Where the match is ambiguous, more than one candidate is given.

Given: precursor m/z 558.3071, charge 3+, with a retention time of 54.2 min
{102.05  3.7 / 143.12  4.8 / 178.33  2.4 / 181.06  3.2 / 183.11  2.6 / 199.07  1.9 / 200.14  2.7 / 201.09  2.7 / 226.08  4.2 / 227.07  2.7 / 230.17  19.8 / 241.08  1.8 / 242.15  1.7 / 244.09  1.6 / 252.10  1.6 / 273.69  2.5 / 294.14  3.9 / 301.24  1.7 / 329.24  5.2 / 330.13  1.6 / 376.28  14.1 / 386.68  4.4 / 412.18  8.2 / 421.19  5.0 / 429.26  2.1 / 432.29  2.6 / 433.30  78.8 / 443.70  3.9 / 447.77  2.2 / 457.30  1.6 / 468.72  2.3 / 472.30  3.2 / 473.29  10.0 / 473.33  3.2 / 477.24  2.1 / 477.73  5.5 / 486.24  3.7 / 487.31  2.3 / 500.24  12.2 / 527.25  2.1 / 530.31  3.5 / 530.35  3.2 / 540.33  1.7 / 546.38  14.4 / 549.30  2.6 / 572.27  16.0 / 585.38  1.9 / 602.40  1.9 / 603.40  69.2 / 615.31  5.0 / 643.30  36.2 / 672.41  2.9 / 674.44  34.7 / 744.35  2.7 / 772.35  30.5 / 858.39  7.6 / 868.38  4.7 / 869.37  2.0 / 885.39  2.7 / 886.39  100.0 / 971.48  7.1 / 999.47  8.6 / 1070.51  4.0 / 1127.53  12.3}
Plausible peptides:
#1 [TMT6plex]-VY[Phospho]AENIAGIGK[TMT6plex] (99%)
Mods: a TMT 6/10/11-plex tag on the N-terminus, phosphorylation on Y2 and a TMT 6/10/11-plex tag on K11 | Monoisotopic mass: 1671.9003 Da | Matched intensity: 80% | Organism: Mus musculus | Precursor neutral mass: 1671.899 Da
Matched peaks: [(102.05, "imm. E"), (201.09, "internal-AE"), (226.08, "internal-EN-H2O"), (230.17, "whole tag"), (242.15, "internal-IAG"), (244.09, "internal-EN"), (273.69, "y3++"), (301.24, "a1"), (329.24, "b1"), (376.28, "y1"), (433.30, "y2"), (546.38, "y3"), (572.27, "b2"), (603.40, "y4"), (615.31, "a3"), (643.30, "b3"), (674.44, "y5"), (744.35, "a4"), (772.35, "b4"), (858.39, "a5"), (868.38, "b5-H2O"), (869.37, "b5-NH3"), (886.39, "b5"), (971.48, "a6"), (999.47, "b6"), (1070.51, "b7"), (1127.53, "b8")]

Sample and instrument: This sample is of Mus musculus origin. Experimental condition: strain: C57BL/6J; material: quadriceps muscle; extract: TiO2 phosphopeptide enrichment (acetyl-lysine flow-through); sex: female; mixed groups: young, aged, aged + Corylin, pooled reference. Protein cleavage by trypsin. The peptides were measured on Orbitrap Fusion Lumos.